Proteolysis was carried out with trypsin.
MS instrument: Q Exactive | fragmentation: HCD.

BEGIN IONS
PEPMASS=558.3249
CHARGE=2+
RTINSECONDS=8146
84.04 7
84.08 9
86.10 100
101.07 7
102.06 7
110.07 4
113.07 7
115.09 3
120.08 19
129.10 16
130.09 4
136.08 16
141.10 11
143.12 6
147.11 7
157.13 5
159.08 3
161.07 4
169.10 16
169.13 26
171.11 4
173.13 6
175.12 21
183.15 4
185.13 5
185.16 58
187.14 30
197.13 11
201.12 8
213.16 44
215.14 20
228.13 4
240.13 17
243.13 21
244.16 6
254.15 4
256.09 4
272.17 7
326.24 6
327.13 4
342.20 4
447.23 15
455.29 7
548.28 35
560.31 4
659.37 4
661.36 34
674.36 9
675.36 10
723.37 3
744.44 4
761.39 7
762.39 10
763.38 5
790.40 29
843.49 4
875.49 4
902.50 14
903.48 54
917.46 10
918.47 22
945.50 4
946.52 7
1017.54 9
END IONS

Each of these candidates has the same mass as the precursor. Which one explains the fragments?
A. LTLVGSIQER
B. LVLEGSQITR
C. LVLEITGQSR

C, peptide LVLEITGQSR. Matched b and y ions: 2 for A, 7 for B and 9 for C.

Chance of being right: 99%
What each peak is: 84.04: immonium E-H2O | 86.10: immonium L/I | 101.07: immonium Q | 102.06: immonium E | 159.08: internal-TG | 175.12: y1+ | 185.16: a2+ | 187.14: internal-IT-CO | 197.13: internal-IT-H2O | 213.16: b2+ | 215.14: internal-IT | 243.13: internal-LE | 326.24: b3+ | 342.20: internal-VLE | 447.23: y4+ | 455.29: b4+ | 548.28: y5+ | 661.36: y6+ | 790.40: y7+ | 903.48: y8+